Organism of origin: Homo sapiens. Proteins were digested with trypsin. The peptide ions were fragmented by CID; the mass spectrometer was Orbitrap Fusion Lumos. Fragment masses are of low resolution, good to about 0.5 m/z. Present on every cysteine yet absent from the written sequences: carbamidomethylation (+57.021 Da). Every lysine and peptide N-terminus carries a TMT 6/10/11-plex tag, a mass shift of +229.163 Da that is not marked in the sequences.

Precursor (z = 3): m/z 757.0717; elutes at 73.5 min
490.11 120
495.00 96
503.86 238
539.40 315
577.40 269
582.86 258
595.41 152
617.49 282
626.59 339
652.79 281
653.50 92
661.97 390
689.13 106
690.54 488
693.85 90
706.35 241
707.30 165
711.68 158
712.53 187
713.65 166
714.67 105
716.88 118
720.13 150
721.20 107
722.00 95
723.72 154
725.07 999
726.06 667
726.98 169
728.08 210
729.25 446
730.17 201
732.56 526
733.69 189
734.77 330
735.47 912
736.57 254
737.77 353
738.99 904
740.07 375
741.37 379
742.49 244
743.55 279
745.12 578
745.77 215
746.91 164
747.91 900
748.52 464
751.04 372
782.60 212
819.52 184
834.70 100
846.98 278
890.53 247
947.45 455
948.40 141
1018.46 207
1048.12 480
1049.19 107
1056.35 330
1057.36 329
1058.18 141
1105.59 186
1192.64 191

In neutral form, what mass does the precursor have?
2268.193 Da; that is (m/z − 1.00728) times 3.

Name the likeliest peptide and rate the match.
KASSSSASSAGALESSLDR [very strong, 99%]

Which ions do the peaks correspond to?
490.11,y4
503.86,b6++
539.40,b7++
577.40,y5
582.86,b8++
626.59,b9++
661.97,b10++
690.54,b11++
706.35,y6
751.04,precursor-H2O+++
782.60,b13++
819.52,y7
846.98,b14++
890.53,y8 or b15++
947.45,y9
948.40,y9 iso1
1018.46,y10
1048.12,b18++
1105.59,y11
1192.64,y12

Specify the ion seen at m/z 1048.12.
m/z 1048.12 is b18++: the first 18 residues (KASSSSASSAGALESSLD), charge 2+.